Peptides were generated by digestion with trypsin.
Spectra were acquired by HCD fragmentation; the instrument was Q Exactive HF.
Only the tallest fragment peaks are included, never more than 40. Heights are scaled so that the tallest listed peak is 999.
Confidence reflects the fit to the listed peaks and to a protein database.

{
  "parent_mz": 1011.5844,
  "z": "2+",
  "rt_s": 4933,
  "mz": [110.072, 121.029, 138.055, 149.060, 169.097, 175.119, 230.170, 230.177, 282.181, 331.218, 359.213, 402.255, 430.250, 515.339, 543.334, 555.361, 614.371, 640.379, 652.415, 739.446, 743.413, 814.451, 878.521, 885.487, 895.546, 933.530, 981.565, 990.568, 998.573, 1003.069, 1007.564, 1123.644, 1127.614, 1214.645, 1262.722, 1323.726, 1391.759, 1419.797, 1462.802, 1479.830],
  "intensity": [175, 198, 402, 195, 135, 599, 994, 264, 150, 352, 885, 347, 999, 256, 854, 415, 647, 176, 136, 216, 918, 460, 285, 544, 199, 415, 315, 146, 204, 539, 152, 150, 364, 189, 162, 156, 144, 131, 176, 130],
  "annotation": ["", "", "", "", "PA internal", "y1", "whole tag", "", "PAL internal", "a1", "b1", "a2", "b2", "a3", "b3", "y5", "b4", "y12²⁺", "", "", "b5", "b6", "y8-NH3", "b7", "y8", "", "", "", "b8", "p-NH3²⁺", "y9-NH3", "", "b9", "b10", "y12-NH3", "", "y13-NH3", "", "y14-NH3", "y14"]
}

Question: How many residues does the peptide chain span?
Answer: The peptide has 17 residues.

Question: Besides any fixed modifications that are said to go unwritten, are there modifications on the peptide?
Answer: Yes, list a TMT 6/10/11-plex tag on the N-terminus.

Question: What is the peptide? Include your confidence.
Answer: {"[TMT6plex]-EALAEAALESPRPALVR": "secure"}

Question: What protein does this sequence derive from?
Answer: Na(+)/H(+) exchange regulatory cofactor NHE-RF1 (NHERF1, O14745), residues 271 to 287.

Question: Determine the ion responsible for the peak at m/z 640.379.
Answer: The signal at m/z 640.379 is annotated y12²⁺: the last 12 residues (AALESPRPALVR), charge 2+.

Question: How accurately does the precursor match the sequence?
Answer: Calculated m/z: 1011.5809; error: +3.5 ppm.